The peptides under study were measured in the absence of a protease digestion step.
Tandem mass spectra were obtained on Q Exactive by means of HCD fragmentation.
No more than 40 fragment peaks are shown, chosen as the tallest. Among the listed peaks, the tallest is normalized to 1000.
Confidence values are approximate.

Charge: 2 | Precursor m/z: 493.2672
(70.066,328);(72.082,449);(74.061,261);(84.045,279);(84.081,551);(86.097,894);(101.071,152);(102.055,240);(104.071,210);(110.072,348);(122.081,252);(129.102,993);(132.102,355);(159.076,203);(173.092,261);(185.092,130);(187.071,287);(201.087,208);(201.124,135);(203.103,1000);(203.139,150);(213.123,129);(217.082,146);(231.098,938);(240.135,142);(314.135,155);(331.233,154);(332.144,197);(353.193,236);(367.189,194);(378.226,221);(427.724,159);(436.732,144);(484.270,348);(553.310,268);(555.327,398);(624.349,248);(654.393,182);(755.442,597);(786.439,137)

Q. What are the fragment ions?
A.
m/z 72.082: immonium V
m/z 74.061: a1
m/z 84.045: immonium E-H2O
m/z 84.081: immonium K-NH3
m/z 86.097: immonium L/I
m/z 102.055: immonium E
m/z 110.072: immonium H
m/z 132.102: y1
m/z 201.124: internal-TV
m/z 203.103: a2
m/z 203.139: y2
m/z 231.098: b2
m/z 314.135: b3-H2O
m/z 331.233: y3
m/z 332.144: b3
m/z 353.193: internal-SHK
m/z 378.226: y7++
m/z 427.724: b8++
m/z 484.270: precursor-H2O++
m/z 555.327: y5
m/z 654.393: y6
m/z 755.442: y7

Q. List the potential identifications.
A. TETVSHKAL, 0.99

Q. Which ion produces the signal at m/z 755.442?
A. The m/z 755.442 peak is y7, meaning the last 7 residues (TVSHKAL), charge 1+.

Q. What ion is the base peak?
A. m/z: 203.103 | Ion: a2 | Description: the first 2 residues (TE), charge 1+, minus CO

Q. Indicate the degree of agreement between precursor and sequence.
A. The error is -4.2 ppm, given a calculated m/z of 493.2693.